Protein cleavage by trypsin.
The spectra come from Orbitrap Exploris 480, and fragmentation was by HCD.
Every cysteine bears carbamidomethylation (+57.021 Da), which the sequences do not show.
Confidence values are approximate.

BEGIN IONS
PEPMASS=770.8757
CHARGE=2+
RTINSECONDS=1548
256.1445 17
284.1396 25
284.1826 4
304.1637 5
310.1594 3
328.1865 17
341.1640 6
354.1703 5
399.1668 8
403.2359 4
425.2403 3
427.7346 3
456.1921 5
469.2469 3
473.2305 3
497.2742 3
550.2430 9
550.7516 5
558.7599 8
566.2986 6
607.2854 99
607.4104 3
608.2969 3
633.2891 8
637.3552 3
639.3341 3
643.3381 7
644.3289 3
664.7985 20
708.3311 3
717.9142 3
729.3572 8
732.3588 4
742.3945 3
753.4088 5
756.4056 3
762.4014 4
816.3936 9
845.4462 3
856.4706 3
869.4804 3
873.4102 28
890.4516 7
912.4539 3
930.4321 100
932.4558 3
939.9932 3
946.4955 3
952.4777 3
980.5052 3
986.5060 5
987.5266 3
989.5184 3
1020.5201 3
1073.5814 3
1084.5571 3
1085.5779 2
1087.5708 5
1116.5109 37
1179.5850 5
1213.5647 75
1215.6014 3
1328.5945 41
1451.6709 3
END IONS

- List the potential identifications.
  VIDPWGGSYYVER
Posterior probability: 0.99

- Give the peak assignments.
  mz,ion
256.1445,PW-CO internal
284.1396,PW internal
304.1637,y2+
328.1865,b3+
341.1640,PWG internal
399.1668,DPW internal
425.2403,b4+
550.2430,y9-NH3++
558.7599,y9++
566.2986,y4+
607.2854,y10++
664.7985,y11++
729.3572,y5+
816.3936,y6+
873.4102,y7+
930.4321,y8+
1116.5109,y9+
1213.5647,y10+
1328.5945,y11+

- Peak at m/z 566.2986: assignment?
  The signal at m/z 566.2986 corresponds to y4+, namely the last 4 residues (YVER), charge 1+.

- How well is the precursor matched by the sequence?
  Taking 770.8752 as the calculated m/z, the error equals +0.7 ppm.

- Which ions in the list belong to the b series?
  b3 and b4.

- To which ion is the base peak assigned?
  Peak at m/z 930.4321, assigned y8+: the last 8 residues (GGSYYVER), charge 1+.